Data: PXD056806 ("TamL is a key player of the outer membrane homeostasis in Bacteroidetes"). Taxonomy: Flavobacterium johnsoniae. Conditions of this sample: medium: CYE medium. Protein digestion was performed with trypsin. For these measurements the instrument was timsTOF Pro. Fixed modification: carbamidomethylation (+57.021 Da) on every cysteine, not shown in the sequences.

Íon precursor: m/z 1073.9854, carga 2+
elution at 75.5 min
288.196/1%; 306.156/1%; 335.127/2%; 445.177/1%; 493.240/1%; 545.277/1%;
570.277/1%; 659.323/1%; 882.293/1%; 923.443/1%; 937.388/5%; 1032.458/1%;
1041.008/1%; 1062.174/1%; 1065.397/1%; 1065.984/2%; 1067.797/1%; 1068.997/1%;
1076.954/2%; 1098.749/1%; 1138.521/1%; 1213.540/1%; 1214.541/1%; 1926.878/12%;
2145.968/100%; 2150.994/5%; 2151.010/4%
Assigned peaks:
* 306.16 = y(2)
* 937.39 = y(7)
* 1213.54 = y(9)
* 1926.88 = y(15)
* 545.28 = b(5)
* 659.32 = b(6)
* 1032.46 = y(8)-18
* 1214.54 = y(9) 13C
Match: GYPINNFQYLSDDQWMR (probable, 90%)
Modifications: none | Calculated mass: 2145.9578 Da | Mass error: -0.7 ppm | Matched intensity: 16% | Protein: RagB/SusD domain protein (Fjoh_3801, A5FDB1) | Measured neutral mass: 2145.956 Da